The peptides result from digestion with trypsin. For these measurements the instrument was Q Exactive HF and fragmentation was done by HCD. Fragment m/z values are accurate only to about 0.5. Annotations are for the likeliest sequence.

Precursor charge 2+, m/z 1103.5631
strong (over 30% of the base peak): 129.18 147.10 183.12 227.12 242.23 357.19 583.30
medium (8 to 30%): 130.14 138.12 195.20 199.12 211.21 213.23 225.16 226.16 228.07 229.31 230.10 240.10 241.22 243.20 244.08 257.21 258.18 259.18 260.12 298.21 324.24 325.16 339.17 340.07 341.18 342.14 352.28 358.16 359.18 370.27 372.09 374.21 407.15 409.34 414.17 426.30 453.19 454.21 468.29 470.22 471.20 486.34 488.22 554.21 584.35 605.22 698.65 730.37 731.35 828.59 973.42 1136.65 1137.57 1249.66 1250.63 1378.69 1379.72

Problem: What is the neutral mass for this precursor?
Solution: A neutral mass of 2205.112 Da follows from (m/z − 1.00728) × 2.

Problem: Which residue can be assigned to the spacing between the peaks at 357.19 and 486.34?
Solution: The step is 129.15; glutamate (E) has residue mass 129.04 and matches it.

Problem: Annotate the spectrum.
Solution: y(1)+ at 147.10 | y(3)+ at 357.19 | y(4)+ at 486.34 | y(5)+ at 583.30 | y(6)+ at 730.37 | y(8)+ at 973.42 | y(9)+ at 1136.65 | y(10)+ at 1249.66 | y(11)+ at 1378.69 | b(2)+ at 242.23 | b(3)+ at 370.27 | y(1)-H2O+ at 129.18 | y(3)-H2O+ at 339.17 | y(4)-H2O+ at 468.29 | b(2)-NH3+ at 225.16 | b(3)-H2O+ at 352.28 | a(4)+ at 471.20 | y(3)+ isotope at 358.16 | y(5)+ isotope at 584.35 | y(6)+ isotope at 731.35 | y(9)+ isotope at 1137.57 | y(10)+ isotope at 1250.63 | y(11)+ isotope at 1379.72

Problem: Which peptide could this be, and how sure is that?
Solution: LKQETEVELYNEFPEPIK (secure)